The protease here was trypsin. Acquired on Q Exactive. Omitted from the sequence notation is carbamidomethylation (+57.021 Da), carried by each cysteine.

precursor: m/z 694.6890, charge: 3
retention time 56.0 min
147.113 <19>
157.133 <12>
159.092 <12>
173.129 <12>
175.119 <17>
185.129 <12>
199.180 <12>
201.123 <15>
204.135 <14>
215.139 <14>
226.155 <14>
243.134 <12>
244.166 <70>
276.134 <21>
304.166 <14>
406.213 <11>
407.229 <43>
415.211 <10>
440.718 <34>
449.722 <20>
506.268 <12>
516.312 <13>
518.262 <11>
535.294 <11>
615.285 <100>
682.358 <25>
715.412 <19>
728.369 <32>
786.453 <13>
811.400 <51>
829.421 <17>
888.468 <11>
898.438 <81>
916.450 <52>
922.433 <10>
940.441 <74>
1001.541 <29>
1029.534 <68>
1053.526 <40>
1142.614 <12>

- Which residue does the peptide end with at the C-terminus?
  That is lysine (K).

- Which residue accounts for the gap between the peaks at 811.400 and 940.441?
  With a residue mass of 129.043, glutamate (E) matches the gap of 129.041.

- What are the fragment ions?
  147.11  y1
173.13  int. SL-CO
201.12  int. SL
215.14  int. IT
226.16  y2-H2O
243.13  int. IE
244.17  y2
276.13  int. FQ
407.23  y3
415.21  b7(2+)
449.72  b8-H2O(2+)
506.27  b9-H2O(2+)
518.26  y4-NH3
615.29  b5
682.36  y5
728.37  b6
811.40  y6
829.42  b7
898.44  b8-H2O
916.45  b8
922.43  y7-H2O
940.44  y7
1001.54  a9
1029.53  b9
1053.53  y8
1142.61  b10

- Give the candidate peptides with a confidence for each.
  RNQTDITSLIEEFQYPK
Certainty: 0.99
Likely interfering peptide: GVFFGSIVASETTAAQAGAIGK, 3+, precursor 694.70. Ions: y2 204.14, b3 304.17, y6 516.31, y8 715.41, y9 786.45